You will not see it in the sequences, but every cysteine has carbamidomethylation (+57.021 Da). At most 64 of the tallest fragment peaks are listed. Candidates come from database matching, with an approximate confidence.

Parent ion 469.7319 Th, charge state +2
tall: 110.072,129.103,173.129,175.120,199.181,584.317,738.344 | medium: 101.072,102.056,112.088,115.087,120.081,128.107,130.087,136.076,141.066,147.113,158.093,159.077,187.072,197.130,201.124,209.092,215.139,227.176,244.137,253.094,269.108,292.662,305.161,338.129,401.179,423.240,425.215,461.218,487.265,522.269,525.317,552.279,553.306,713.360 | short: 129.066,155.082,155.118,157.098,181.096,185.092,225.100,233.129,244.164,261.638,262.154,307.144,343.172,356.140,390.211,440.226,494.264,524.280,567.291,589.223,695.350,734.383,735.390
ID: TVGEETFR
Confidence: very high
Runners-up: -
Elemental formula: C40H63N11O15
Precursor error: -1.3 ppm
Cleavages seen: 4 of 7
From protein: Threonine dehydratase (NCU02450, V5IKK2)
Protein positions: 309-316
Organism: Neurospora crassa
Peak identities:
imm. E 102.056
imm. R-NH3 112.088
imm. F 120.081
y1-NH3+ 158.093
a2+ 173.129
y1+ 175.120
b2+ 201.124
y2-NH3+ 305.161
y3+ 423.240
p-NH3++ 461.218
y4+ 552.279
y6+ 738.344

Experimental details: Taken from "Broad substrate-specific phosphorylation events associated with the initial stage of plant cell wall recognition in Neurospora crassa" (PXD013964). The sample under study is from Neurospora crassa. Sample details: strain: FGSC 2489; genotype: wild type; medium: Vogel's salts, pre-grown on 2% sucrose; treatment: D-xylose; dose: 2 mM; time: 2 minute. Enzymatic digestion was performed using trypsin. Acquired on Q Exactive.